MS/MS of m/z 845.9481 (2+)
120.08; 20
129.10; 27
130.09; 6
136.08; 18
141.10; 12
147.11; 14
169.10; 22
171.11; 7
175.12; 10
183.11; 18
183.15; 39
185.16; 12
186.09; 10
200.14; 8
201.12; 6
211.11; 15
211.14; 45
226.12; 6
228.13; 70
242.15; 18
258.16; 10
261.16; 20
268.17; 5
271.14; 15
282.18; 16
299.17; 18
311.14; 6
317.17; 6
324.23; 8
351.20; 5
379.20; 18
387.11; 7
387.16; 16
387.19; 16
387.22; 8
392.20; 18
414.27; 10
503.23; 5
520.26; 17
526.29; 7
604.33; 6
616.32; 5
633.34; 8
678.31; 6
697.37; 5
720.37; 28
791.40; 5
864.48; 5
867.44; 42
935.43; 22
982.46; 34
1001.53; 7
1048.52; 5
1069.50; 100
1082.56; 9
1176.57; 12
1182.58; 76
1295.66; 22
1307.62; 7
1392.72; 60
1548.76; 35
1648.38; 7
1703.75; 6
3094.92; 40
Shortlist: {"LNAPLLSDFSLQMNK": "high, 99%"}
PTMs: none
Elemental formula: C75H123N19O23S
Theoretical neutral mass: 1689.8760 Da
Error: +3.3 ppm
Matched intensity: 71%
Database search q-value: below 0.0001
Protein: ATP-binding/permease protein CydD (cydD, A0A0B7GWL7)
Residues: 360-374
Precursor neutral mass: 1689.882 Da
Marked peaks: 1069.50 -> y9, 1182.58 -> y10, 228.13 -> b2, 1392.72 -> y12, 211.14 -> PL internal, 867.44 -> y7, 183.15 -> PL-CO internal, 982.46 -> y8, 720.37 -> y6, 129.10 -> y1-H2O, 1295.66 -> y11, 169.10 -> AP internal, 261.16 -> y2, 120.08 -> imm. F, 392.20 -> y3, 183.11 -> LS-H2O internal, 299.17 -> b3, 379.20 -> b4-NH3, 242.15 -> LQ internal, 520.26 -> y4, 282.18 -> APL internal, 211.11 -> b2-NH3, 147.11 -> y1, 141.10 -> AP-CO internal, 186.09 -> NA internal, 633.34 -> y5, 200.14 -> a2, 324.23 -> PLL internal, 526.29 -> PLLSD internal, 201.12 -> LS internal, 130.09 -> y1-NH3, 503.23 -> y4-NH3

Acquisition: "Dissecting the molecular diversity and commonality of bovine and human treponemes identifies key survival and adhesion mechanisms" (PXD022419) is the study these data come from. Experimental condition: organism: Treponema phagedenis; material: cell pellet. The protein sample was treated with trypsin for digestion. Instrument = Q Exactive.